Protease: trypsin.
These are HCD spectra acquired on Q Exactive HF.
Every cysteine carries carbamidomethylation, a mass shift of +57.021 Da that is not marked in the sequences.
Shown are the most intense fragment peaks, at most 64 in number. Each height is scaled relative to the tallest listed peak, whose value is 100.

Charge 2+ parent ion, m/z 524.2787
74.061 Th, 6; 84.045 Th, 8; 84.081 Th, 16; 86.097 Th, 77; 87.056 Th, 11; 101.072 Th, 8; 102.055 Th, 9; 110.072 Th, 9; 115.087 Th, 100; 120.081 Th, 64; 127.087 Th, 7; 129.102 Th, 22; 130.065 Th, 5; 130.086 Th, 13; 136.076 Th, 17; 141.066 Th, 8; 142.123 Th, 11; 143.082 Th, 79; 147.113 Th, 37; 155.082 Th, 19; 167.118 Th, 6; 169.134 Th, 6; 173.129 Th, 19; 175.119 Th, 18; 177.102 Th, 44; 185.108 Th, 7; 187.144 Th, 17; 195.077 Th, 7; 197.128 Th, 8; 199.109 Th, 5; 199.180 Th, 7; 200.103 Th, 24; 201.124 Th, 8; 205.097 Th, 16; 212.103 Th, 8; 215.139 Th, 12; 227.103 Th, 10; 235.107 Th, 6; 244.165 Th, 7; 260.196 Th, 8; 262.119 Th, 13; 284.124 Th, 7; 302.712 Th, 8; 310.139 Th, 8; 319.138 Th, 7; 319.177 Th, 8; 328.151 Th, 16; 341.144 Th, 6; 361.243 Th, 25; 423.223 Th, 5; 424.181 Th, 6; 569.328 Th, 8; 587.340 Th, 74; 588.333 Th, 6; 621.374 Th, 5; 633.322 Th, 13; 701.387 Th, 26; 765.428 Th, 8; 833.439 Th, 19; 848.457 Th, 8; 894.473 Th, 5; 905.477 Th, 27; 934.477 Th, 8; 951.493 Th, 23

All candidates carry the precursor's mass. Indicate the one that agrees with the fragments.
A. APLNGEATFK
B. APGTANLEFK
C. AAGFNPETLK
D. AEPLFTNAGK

Final answer: C, AAGFNPETLK. Matched b and y ions: 1 for A, 2 for B, 9 for C and 1 for D.

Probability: 0.99
Labelled peaks: immonium T = 74.061; immonium E-H2O = 84.045; immonium K-NH3 = 84.081; immonium L/I = 86.097; immonium N = 87.056; immonium E = 102.055; a2 = 115.087; immonium F = 120.081; y1-H2O = 129.102; y1-NH3 = 130.086; b2 = 143.082; y1 = 147.113; int. GF-CO = 177.102; int. TL-CO = 187.144; int. TL-H2O = 197.128; int. PE-CO = 199.109; b3 = 200.103; int. GF = 205.097; int. NP = 212.103; int. TL = 215.139; int. PE = 227.103; y2 = 260.196; int. FN = 262.119; int. PET-H2O = 310.139; int. GFN = 319.138; int. PET = 328.151; int. NPE = 341.144; y3 = 361.243; y5-H2O = 569.328; y5 = 587.340; y6 = 701.387; y7 = 848.457; y8 = 905.477